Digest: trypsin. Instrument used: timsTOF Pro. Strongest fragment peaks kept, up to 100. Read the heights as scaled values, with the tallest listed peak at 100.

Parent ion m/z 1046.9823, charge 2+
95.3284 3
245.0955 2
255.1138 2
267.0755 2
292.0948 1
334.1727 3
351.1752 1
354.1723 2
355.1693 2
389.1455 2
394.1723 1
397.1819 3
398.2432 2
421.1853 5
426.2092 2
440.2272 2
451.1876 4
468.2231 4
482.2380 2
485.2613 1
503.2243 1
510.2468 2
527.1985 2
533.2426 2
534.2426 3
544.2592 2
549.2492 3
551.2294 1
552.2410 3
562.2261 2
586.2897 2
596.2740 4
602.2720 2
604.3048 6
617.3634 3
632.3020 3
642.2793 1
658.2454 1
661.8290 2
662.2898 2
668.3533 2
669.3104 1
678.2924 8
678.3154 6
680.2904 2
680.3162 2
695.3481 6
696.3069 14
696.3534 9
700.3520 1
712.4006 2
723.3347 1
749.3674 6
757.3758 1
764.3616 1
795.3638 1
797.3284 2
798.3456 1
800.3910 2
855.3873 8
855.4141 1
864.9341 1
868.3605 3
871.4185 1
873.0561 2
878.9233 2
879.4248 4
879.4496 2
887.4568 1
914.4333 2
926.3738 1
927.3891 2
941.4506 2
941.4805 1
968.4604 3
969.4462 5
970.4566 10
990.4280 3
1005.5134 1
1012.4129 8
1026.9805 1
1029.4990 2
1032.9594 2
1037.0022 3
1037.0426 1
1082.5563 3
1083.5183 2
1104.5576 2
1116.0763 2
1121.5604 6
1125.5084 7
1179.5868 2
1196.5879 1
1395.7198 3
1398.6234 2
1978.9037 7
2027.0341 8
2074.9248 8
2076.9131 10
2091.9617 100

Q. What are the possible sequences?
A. NPNAAQVC[Carbamidomethyl]ILSGANMDFDR
Confidence: 0.99
Could also be: none

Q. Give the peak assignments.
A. 397.1819 (b4+) | 440.2272 (a5+) | 451.1876 (b5-NH3+) | 468.2231 (b5+) | 552.2410 (y4+) | 596.2740 (b6+) | 678.3154 (b7-NH3+) | 695.3481 (b7+) | 797.3284 (y6+) | 855.3873 (b8+) | 868.3605 (y7+) | 941.4506 (y17++) | 968.4604 (b9+) | 1012.4129 (y9+) | 1125.5084 (y10+) | 1398.6234 (y12+) | 1978.9037 (y18+)

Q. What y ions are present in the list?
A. y4, y6, y7, y9, y10, y12, y17 and y18.

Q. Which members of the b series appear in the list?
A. b4, b5, b6, b7, b8 and b9.